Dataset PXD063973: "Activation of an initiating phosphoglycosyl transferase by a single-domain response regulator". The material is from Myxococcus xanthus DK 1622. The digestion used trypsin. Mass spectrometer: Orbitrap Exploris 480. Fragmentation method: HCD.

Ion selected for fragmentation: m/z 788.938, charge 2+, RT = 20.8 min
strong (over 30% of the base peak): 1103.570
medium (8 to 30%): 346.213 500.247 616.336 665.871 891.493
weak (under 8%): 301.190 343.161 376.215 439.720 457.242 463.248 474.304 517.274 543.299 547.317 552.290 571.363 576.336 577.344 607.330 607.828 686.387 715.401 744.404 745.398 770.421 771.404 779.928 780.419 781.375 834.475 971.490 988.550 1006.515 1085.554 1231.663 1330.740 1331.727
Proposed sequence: FVVKPDGSTVLTGTR - 0.99
Modifications: none; Theoretical neutral mass: 1575.8621 Da; Backbone bonds with an ion: 8 of 14; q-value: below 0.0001; Residues whose order the peaks leave open: S8-V10, L11-R15
Assignments:
m/z 346.213: b3
m/z 457.242: b9-H2O²⁺
m/z 474.304: b4
m/z 547.317: y5
m/z 552.290: y11²⁺
m/z 571.363: b5
m/z 607.330: y12-H2O²⁺
m/z 607.828: y12-NH3²⁺
m/z 616.336: y12²⁺
m/z 665.871: y13²⁺
m/z 686.387: b6
m/z 715.401: y14²⁺
m/z 779.928: precursor-H2O²⁺
m/z 780.419: precursor-NH3²⁺
m/z 834.475: y8
m/z 891.493: y9
m/z 1006.515: y10
m/z 1085.554: y11-H2O
m/z 1103.570: y11
m/z 1231.663: y12
m/z 1330.740: y13